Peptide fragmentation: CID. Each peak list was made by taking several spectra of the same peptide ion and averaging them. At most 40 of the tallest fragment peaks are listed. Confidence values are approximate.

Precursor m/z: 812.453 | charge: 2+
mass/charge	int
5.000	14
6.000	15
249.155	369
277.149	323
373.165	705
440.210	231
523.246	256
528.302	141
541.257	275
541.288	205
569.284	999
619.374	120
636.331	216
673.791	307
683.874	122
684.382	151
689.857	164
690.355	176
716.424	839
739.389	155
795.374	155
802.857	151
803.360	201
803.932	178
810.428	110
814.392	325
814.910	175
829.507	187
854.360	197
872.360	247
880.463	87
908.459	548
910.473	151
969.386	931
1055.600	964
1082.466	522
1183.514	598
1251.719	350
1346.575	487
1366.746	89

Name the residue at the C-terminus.
Lysine (K).

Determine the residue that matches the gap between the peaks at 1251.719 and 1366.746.
The spacing of 115.027 matches aspartate (D), whose residue mass is 115.027.

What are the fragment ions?
249.155 is internal YL-CO, 277.149 is internal YL, 373.165 is b3, 528.302 is y9++, 541.288 is a5, 569.284 is b5, 619.374 is y5, 683.874 is y12++, 684.382 is y12++ isotope, 689.857 is b12++, 690.355 is b12++ isotope, 716.424 is y6, 739.389 is b13++, 795.374 is b7, 803.932 is parent-NH3++, 829.507 is y7, 880.463 is a8, 908.459 is b8, 1055.600 is y9, 1251.719 is y11, 1366.746 is y12

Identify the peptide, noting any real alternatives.
KEDPVPELPPYLVK [confident]

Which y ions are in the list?
y5, y6, y7, y9, y11 and y12.

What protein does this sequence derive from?
DIMBOA UDP-glucosyltransferase BX9 (BX9, B4G072), residues 165 to 178.

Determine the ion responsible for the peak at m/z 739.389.
The annotation at m/z 739.389 is b13++, which stands for the first 13 residues (KEDPVPELPPYLV), charge 2+.

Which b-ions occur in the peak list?
b3, b5, b7, b8, b12 and b13.